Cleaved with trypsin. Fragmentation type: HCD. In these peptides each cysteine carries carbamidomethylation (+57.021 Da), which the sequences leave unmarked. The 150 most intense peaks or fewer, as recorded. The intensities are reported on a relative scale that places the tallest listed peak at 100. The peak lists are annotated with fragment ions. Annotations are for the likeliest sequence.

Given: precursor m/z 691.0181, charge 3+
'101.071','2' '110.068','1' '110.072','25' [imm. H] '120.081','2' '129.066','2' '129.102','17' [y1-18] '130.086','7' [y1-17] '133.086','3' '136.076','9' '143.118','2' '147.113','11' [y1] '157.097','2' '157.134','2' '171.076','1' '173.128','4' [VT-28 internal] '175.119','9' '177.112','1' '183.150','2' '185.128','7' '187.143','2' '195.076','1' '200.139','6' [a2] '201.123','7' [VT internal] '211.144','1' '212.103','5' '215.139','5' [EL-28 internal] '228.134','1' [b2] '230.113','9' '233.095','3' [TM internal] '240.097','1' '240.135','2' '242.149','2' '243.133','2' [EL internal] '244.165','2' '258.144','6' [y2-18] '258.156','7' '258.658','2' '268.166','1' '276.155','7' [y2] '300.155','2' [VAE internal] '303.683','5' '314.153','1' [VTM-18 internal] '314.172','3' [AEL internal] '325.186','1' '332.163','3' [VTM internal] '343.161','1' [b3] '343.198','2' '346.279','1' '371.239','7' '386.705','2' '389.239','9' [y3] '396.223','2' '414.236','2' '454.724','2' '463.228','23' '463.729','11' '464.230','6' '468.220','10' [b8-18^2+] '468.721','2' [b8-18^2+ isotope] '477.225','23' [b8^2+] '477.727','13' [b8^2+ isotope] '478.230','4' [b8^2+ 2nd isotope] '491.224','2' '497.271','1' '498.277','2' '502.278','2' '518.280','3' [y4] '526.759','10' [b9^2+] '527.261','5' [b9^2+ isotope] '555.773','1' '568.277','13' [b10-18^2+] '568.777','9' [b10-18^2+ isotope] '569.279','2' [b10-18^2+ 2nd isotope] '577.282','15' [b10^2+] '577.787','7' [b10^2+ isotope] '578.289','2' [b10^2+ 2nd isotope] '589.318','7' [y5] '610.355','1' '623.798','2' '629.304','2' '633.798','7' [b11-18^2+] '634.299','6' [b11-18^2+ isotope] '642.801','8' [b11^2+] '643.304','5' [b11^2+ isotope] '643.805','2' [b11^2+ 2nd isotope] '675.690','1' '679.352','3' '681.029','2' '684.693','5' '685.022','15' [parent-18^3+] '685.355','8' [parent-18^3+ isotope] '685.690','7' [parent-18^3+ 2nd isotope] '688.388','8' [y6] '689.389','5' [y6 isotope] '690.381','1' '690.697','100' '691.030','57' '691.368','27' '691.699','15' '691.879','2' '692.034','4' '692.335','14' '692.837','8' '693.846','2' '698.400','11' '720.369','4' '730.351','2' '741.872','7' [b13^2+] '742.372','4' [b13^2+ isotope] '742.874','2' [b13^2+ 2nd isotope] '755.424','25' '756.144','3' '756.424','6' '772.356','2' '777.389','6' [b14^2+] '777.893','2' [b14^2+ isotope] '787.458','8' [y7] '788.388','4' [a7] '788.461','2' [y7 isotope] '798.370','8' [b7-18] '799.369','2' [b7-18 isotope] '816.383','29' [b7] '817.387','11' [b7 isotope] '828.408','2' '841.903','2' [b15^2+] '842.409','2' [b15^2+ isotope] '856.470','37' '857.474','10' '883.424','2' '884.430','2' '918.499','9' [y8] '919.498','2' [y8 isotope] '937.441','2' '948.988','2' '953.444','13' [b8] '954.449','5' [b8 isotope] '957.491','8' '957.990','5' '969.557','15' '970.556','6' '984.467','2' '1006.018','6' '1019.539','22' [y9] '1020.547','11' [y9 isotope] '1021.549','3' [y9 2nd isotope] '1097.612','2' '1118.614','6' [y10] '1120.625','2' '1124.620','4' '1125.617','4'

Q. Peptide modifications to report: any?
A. No.

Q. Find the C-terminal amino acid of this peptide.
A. Lysine, i.e. K.

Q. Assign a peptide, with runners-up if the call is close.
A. NIDRETSHVTMVVAELEK
Reliability: confident, 99%
Probably co-isolated: LATQLTGPVMPVR (2+), giving y1 175.119, b2 185.128, y3 371.239, b4 414.236, y4 502.278, y6 698.400, y7 755.424, y8 856.470, y9 969.557, y10 1097.612